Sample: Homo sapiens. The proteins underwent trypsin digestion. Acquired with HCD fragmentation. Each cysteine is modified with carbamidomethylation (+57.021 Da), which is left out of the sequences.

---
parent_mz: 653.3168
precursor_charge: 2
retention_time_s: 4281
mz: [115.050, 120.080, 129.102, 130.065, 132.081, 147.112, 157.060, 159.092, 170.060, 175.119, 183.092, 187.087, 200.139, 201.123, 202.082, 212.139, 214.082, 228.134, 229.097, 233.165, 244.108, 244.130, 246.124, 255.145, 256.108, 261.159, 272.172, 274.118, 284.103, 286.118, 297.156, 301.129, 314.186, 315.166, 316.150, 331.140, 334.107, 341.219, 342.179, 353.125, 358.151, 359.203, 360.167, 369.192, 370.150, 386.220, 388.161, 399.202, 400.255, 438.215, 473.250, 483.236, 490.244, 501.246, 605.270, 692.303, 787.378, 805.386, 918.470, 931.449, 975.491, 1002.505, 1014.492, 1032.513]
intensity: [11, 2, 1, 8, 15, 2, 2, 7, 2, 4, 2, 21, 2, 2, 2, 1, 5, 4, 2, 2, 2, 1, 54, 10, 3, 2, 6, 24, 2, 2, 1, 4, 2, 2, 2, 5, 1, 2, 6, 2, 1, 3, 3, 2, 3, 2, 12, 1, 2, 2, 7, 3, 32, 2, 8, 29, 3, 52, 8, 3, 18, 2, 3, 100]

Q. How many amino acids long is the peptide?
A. 12 residues in total.

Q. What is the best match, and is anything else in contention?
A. SWGGILSDMSPR [0.99]

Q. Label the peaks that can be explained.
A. 115.050 internal GG, 159.092 imm(W), 175.119 y1, 201.123 internal LS, 228.134 internal GGI, 244.108 internal WG, 246.124 a2, 255.145 y2-NH3, 256.108 b2-H2O, 272.172 y2, 274.118 b2, 301.129 internal WGG, 316.150 internal LSD, 331.140 b3, 334.107 internal SDM, 341.219 internal GGIL, 342.179 y3-NH3, 359.203 y3, 360.167 a4, 370.150 b4-H2O, 388.161 b4, 473.250 a5, 483.236 b5-H2O, 490.244 y4, 501.246 b5, 605.270 y5, 692.303 y6, 787.378 y7-H2O, 805.386 y7, 918.470 y8, 975.491 y9, 1032.513 y10